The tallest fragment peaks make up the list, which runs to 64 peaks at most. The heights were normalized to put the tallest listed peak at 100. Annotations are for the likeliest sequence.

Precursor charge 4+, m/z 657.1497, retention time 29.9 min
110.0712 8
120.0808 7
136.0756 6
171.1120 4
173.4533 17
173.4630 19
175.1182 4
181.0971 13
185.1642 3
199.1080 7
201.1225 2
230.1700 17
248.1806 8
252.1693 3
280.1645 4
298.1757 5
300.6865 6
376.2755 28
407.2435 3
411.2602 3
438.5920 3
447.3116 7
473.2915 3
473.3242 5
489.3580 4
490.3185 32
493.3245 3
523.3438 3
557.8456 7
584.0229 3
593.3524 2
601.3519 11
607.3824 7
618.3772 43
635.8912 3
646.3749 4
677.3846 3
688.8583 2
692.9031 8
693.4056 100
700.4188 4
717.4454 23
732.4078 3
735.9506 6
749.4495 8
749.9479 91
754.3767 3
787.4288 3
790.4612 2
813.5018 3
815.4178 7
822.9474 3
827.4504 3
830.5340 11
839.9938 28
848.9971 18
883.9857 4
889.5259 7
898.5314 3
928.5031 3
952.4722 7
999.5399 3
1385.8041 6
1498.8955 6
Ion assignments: [(376.2755, "y1"), (490.3185, "y2"), (618.3772, "y3"), (717.4454, "y4"), (830.5340, "y5"), (493.3245, "b5²⁺"), (557.8456, "b6²⁺"), (607.3824, "b7²⁺"), (635.8912, "b8²⁺"), (1385.8041, "b9"), (693.4056, "b9²⁺"), (1498.8955, "b10"), (749.9479, "b10²⁺"), (848.9971, "b12²⁺"), (898.5314, "b13²⁺"), (473.2915, "y2-NH3"), (601.3519, "y3-NH3"), (700.4188, "y4-NH3"), (813.5018, "y5-NH3"), (839.9938, "b12-H2O²⁺"), (889.5259, "b13-H2O²⁺"), (171.1120, "VA internal"), (181.0971, "PT-H2O internal"), (199.1080, "PT internal"), (201.1225, "TV internal"), (280.1645, "PTV-H2O internal"), (298.1757, "PTV internal"), (411.2602, "IPTV internal"), (230.1700, "whole tag")]
Suggested sequence: [+229.1629]-EK[+229.1629]VVAEVGDIPTVLVQNK[+229.1629] (confidence 99%)
Modifications: a TMT 6/10/11-plex tag on the N-terminus, a TMT 6/10/11-plex tag on K2 and a TMT 6/10/11-plex tag on K18; Formula: C110[13C]12H208N25[15N]3O34; Error: -0.9 ppm; Explained intensity: 73%; Bond coverage: 12 of 17; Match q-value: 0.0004; Protein: Ras-related protein Rab-23 (RAB23, Q9ULC3); Organism: Homo sapiens; Measured neutral mass: 2624.570 Da

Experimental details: Origin (species): Homo sapiens. Recorded for this sample: material: sperm from semen; clinical group: normal. Proteins were proteolysed with trypsin. Instrument used: Orbitrap Fusion. Fragmentation used: HCD.